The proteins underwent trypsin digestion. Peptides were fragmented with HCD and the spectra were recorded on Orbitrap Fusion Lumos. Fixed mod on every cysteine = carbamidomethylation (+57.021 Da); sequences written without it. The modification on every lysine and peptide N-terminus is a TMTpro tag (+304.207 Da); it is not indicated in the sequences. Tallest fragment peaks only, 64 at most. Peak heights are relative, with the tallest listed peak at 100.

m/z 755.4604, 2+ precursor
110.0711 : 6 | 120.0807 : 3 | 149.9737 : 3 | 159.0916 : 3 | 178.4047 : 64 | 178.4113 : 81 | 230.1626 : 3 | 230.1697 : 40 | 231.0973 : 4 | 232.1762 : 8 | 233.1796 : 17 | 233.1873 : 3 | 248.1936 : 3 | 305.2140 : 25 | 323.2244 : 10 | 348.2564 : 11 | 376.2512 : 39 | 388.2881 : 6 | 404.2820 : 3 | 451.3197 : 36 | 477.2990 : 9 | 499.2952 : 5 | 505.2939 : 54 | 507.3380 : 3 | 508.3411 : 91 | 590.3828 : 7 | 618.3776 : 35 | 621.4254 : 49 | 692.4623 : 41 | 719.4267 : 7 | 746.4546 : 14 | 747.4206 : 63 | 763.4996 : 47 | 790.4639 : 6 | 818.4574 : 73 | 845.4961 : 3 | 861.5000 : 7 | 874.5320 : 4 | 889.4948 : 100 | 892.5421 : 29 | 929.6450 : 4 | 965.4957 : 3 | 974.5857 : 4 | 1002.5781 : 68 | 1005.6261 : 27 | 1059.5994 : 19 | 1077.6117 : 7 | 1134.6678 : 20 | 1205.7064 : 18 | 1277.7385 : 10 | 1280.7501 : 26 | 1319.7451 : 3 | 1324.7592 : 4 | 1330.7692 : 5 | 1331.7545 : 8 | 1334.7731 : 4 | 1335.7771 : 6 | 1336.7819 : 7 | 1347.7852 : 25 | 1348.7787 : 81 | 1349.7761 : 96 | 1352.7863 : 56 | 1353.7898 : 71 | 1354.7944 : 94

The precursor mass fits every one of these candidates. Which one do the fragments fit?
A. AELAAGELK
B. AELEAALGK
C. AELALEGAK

Choice B, AELEAALGK.

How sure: 99%
Ions assigned: 305.2140 intact tag, 348.2564 a1, 376.2512 b1, 451.3197 y1, 477.2990 a2, 505.2939 b2, 508.3411 y2, 590.3828 a3, 618.3776 b3, 621.4254 y3, 692.4623 y4, 719.4267 a4, 746.4546 parent-H2O^2+, 747.4206 b4, 763.4996 y5, 790.4639 a5, 818.4574 b5, 861.5000 a6, 874.5320 y6-H2O, 889.4948 b6, 892.5421 y6, 974.5857 a7, 1002.5781 b7, 1005.6261 y7, 1059.5994 b8, 1134.6678 y8